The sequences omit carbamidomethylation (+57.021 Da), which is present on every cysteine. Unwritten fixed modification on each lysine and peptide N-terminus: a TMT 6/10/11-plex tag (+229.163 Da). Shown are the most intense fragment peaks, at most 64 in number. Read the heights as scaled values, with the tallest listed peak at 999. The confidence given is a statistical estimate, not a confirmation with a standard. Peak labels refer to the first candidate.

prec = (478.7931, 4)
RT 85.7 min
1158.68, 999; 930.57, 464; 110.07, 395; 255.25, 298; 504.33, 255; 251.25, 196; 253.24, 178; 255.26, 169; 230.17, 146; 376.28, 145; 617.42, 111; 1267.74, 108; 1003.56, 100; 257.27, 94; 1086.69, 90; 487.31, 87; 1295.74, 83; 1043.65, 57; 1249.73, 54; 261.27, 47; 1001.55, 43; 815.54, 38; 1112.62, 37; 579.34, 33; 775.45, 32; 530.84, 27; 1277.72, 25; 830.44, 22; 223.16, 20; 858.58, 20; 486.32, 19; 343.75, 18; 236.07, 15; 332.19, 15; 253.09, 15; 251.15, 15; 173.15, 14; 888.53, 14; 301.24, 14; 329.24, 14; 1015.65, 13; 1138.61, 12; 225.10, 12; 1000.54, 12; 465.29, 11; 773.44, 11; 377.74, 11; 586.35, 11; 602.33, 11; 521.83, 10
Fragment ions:
y1+ +K: 376.28
y2+ +Q: 504.33
y3+ +L: 617.42
y4++ +H: 377.74
b1+ +V: 329.24
b2++ +K: 343.75
b3+ +E: 815.54
b4+ +D: 930.57
b5+ +L: 1043.65
b6+ +D: 1158.68
b7+ +H: 1295.74
y2-H2O+: 486.32
y2-NH3+: 487.31
b7-H2O+: 1277.72
a1+: 301.24
a5+: 1015.65
a7+: 1267.74
internal-HL-CO: 223.16
internal-DH-CO: 225.10
internal-HL: 251.15
internal-DH: 253.09
internal-KED: 602.33
Imm-H: 110.07
intact tag: 230.17
Candidate peptides:
- VKEDLDHLQK [99%]
Precursor mass error: +1.8 ppm; Share of listed intensity explained: 66%; Bond coverage: 9 of 9; Measured neutral mass: 1911.143 Da; Residues whose order the peaks leave open: none

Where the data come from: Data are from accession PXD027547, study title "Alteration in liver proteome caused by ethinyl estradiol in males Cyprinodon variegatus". In terms of species, the sample is from Cyprinodon variegatus. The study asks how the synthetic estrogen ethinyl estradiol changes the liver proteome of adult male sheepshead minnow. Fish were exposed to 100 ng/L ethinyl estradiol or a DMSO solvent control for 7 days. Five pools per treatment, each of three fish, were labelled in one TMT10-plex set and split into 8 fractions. Protein cleavage by trypsin. Measured on LTQ Orbitrap Elite.